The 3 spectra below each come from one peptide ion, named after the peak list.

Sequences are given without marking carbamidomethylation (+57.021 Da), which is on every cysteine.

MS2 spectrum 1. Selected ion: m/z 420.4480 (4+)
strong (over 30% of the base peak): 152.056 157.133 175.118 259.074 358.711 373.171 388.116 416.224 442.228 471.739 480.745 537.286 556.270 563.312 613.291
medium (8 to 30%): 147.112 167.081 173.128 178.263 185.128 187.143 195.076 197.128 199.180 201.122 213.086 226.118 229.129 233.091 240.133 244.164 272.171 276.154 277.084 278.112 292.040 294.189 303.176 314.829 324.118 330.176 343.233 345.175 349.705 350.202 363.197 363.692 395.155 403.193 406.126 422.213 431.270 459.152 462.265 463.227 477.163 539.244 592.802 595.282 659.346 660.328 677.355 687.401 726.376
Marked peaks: y1+ +R at 175.118, y2+ +Q at 303.176, y3+ +K at 431.270, y4++ +R at 294.189, y5++ +E at 358.711, y6++ +D at 416.224, y7++ +E at 480.745, y8++ +L at 537.286, b2+ +EM(+15.99) at 277.084, b3+ +E at 406.126, b4+ +A at 477.163, y5-H2O++ at 349.705, y7-H2O++ at 471.739, y9-H2O++ at 592.802, b2-CH4SO+ at 213.086, b2-H2O+ at 259.074, b3-H2O+ at 388.116, b4-H2O+ at 459.152
Possible identities:
  EM(+15.99)EAELEDERKQR (99%)

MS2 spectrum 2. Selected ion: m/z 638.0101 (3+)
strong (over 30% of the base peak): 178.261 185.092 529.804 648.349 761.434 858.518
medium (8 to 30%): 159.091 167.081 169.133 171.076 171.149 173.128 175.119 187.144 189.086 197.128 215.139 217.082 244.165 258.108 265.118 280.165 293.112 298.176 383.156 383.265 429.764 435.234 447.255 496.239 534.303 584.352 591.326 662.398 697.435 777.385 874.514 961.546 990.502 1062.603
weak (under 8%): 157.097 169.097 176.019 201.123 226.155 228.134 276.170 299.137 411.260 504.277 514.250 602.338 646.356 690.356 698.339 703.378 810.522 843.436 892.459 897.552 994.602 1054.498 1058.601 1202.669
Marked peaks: y1+ +R at 175.119, y3+ +PY at 435.234, y4+ +V at 534.303, y5+ +K at 662.398, y7+ +PV at 858.518, y7++ at 429.764, y9+ +GF at 1062.603, y16++ at 892.459, b2+ +KF at 276.170, b6+ at 646.356, b7+ +G at 703.378, b10+ +M(+15.99)GF at 1054.498, y11-CH4SO+ at 1202.669, b9-CH4SO+ at 843.436, b10-CH4SO+ at 990.502, internal GEA at 258.108
Possible identities:
  KFGEAIGM(+15.99)GFPVKVPYR (99%)

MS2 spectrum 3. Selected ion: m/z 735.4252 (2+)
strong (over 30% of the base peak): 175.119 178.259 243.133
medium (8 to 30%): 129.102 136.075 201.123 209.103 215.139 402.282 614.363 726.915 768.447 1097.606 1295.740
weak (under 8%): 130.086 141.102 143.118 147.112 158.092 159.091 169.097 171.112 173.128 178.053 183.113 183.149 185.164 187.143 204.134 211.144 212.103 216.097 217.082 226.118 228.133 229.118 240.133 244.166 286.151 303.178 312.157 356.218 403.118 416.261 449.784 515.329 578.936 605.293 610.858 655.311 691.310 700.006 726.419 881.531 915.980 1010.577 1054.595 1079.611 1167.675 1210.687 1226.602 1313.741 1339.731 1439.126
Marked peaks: y1+ +R at 175.119, y2+ +Q at 303.178, y3+ +I at 416.261, y4+ +V at 515.329, y7++ +LNR at 449.784, y10++ +ISE at 614.363, b2+ +IE at 243.133, b3+ +I at 356.218, b9+ at 1054.595, b10+ +I at 1167.675, b11+ +Q at 1295.740, y1-NH3+ at 158.092, y2-NH3+ at 286.151, y6-NH3+ at 768.447, y7-NH3+ at 881.531, y8-NH3+ at 1010.577, y9-NH3+ at 1097.606, y10-NH3+ at 1210.687, y11-NH3+ at 1339.731, a2+ at 215.139, prec-H2O++ at 726.419, prec-NH3++ at 726.915, internal IS-CO at 173.128, internal IS-H2O at 183.113, internal IS at 201.123, internal SE at 217.082, internal LN at 228.133
Possible identities:
  IEISELNRVIQR (98%)

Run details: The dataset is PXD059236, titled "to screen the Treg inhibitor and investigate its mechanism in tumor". Derived from Homo sapiens. The enzyme used for digestion was trypsin. MS instrument: Orbitrap Fusion Lumos | fragmentation: HCD.